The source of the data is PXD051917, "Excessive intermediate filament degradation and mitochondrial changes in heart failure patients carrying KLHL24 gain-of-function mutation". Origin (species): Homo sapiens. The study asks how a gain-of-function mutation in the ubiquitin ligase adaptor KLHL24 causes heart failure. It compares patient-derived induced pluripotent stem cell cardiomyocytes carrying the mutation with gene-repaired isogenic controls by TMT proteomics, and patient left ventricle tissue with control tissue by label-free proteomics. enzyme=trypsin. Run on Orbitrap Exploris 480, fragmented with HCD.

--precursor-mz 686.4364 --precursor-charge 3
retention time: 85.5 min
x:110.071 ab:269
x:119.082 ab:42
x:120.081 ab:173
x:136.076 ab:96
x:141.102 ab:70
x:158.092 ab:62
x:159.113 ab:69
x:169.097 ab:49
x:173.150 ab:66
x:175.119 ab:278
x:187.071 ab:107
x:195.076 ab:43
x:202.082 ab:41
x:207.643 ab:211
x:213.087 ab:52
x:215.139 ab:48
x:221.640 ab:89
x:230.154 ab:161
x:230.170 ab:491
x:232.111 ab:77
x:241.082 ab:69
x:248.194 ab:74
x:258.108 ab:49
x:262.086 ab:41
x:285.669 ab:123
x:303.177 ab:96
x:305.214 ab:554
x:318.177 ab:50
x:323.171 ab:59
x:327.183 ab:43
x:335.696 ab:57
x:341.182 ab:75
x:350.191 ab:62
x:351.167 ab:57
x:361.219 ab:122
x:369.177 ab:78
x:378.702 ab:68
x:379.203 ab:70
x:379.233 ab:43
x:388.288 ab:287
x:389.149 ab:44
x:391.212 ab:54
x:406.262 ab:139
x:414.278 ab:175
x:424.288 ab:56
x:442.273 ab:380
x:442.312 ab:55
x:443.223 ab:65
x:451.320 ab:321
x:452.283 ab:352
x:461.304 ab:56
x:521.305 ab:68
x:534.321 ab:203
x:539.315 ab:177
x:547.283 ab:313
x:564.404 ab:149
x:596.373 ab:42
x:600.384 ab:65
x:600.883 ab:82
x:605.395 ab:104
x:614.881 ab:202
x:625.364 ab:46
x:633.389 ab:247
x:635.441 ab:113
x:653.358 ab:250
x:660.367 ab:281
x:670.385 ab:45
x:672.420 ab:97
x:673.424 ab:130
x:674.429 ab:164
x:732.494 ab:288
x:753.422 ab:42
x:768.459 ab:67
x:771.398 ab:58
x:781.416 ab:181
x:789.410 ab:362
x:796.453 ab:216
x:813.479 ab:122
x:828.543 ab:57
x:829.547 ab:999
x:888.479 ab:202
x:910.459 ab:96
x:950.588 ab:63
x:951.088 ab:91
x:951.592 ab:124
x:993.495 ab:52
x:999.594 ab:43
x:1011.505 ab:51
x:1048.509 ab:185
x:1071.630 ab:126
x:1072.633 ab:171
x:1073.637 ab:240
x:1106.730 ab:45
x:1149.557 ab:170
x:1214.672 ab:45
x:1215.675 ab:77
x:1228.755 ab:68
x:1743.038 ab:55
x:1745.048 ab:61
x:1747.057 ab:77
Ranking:
1) [TMTpro]-TQVYK[TMTpro]PPALK[TMTpro]: secure
PTMs: a TMTpro tag on the N-terminus, a TMTpro tag on K5 and a TMTpro tag on K10
Elemental formula: C78[13C]21H164N16[15N]6O23
Calculated monoisotopic mass: 2056.2866 Da
Share of listed intensity explained: 28%
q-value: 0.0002
Taxon: Homo sapiens
Ion assignments: 451.320 -> y(1); 564.404 -> y(2); 635.441 -> y(3); 732.494 -> y(4); 829.547 -> y(5); 406.262 -> b(1); 534.321 -> b(2); 633.389 -> b(3); 796.453 -> b(4); 1228.755 -> b(5); 614.881 -> b(5)²⁺; 605.395 -> a(3); 768.459 -> a(4); 379.233 -> int(PPAL); 136.076 -> imm Y; 305.214 -> cleaved tag
Further peaks fit a co-eluting peptide: [TMTpro]-FSNQETC[Carbamidomethyl]VEIGESVR/3 at m/z 687.01, with 175.119 -> y(1); 361.219 -> y(3); 539.315 -> b(2); 547.283 -> y(5); 653.358 -> b(3); 660.367 -> y(6); 781.416 -> b(4); 789.410 -> y(7); 888.479 -> y(8); 910.459 -> b(5); 1011.505 -> b(6); 1048.509 -> y(9); 1149.557 -> y(10)